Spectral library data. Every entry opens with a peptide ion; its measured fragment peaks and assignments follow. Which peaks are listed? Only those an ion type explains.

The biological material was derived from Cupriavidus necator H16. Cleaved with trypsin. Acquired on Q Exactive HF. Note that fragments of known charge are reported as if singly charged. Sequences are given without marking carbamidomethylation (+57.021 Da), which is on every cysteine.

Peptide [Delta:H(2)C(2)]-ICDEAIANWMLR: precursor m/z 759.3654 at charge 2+
- 112.113 (86) [a(1)]
- 175.119 (39) [y(1)]
- 272.142 (100) [a(2)]
- 300.137 (67) [b(2)]
- 415.164 (45) [b(3)]
- 544.205 (28) [b(4)]
- 615.241 (27) [b(5)]
- 790.398 (51) [y(6)]
- 903.486 (59) [y(7)]
- 974.523 (40) [y(8)]
- 1103.561 (34) [y(9)]
- 1218.594 (54) [y(10)]
Est. probability: 0.90

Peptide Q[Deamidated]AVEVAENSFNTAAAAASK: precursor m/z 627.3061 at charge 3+
- 102.055 (23) [a(1)]
- 115.087 (5) [internal-AA-CO]
- 120.081 (100) [imm F]
- 129.102 (26) [y(1)-H2O]
- 130.087 (10) [y(1)-NH3]
- 143.082 (6) [internal-AA]
- 143.118 (11) [internal-AV-CO]
- 147.113 (15) [y(1)]
- 171.113 (11) [internal-AV]
- 173.092 (29) [a(2)]
- 183.077 (12) [b(2)-H2O]
- 201.087 (42) [b(2)]
- 201.123 (11) [internal-VE-CO]
- 214.119 (8) [internal-AAA]
- 216.098 (4) [internal-NT]
- 216.135 (5) [y(2)-H2O]
- 226.082 (5) [internal-EN-H2O]
- 229.118 (30) [internal-VE]
- 234.145 (14) [y(2)]
- 244.093 (5) [internal-EN]
- 262.118 (5) [internal-FN]
- 282.145 (21) [b(3)-H2O]
- 285.155 (5) [internal-AAAA]
- 300.155 (13) [b(3)]
- 315.129 (4) [internal-AEN]
- 328.187 (4) [internal-VEV]
- 376.216 (14) [y(4)]
- 411.188 (22) [b(4)-H2O]
- 429.197 (14) [b(4)]
- 447.257 (12) [y(5)]
- 510.252 (5) [b(5)-H2O]
- 518.295 (23) [y(6)]
- 528.264 (4) [b(5)]
- 589.331 (17) [y(7)]
- 599.300 (4) [b(6)]
- 690.370 (7) [y(8)]
- 787.400 (6) [y(9)-NH3]
- 804.416 (21) [y(9)]
- 951.483 (5) [y(10)]
Est. probability: 0.99